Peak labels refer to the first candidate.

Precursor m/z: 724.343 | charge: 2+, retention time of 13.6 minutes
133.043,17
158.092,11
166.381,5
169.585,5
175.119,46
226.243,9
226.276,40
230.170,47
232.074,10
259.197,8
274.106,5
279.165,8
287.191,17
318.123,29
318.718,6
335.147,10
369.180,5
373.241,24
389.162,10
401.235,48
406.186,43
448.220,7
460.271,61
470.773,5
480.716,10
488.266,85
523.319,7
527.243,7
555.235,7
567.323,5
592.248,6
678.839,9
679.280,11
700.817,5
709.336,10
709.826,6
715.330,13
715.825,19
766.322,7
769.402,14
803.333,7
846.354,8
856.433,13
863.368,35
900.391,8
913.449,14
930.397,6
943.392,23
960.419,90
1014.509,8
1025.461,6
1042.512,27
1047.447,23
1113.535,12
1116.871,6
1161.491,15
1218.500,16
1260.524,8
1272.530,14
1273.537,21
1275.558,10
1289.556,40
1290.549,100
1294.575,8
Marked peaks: 175.12 y1 +R, 335.15 y2 +C[+57.0215], 406.19 y3 +A, 592.25 y5 +GE, 679.28 y6 +S, 766.32 y7 +S, 863.37 y8 +P, 960.42 y9 +P, 480.72 y9^2, 1047.45 y10 +S, 1161.49 y11 +N, 287.19 b1 +[+229.1629]-G, 401.24 b2 +N, 488.27 b3 +S, 769.40 b6 +PPS, 856.43 b7 +S, 913.45 b8 +G, 1042.51 b9 +E, 1113.54 b10 +A, 158.09 y1-NH3, 318.12 y2-NH3, 389.16 y3-NH3, 943.39 y9-NH3, 1025.46 b9-NH3, 259.20 a1, 373.24 a2, 460.27 a3, 1014.51 a9, 715.33 p-H2O^2, 715.83 p-NH3^2, 232.07 internal-AC[+57.0215], 133.04 immonium C(cam), 230.17 tag ion
Putative peptide: [+229.1629]-GNSPPSSGEAC[+57.0215]R (prob. 99%)
Mods: a TMT 6/10/11-plex tag on the N-terminus and carbamidomethylation on C11; Molecular formula: C54[13C]4H95N18[15N]O22S; Species: Homo sapiens; Observed mass: 1446.671 Da

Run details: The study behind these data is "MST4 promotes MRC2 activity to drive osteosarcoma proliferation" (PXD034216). Species sampled: Homo sapiens. Experimental condition: strain: SaOS-2; material: osteosarcoma cells; tmt mix: MST4 overexpression and empty vector control, three replicates each. Peptides were generated by digestion with trypsin. Instrument used: Orbitrap Fusion. Fragmentation used: HCD.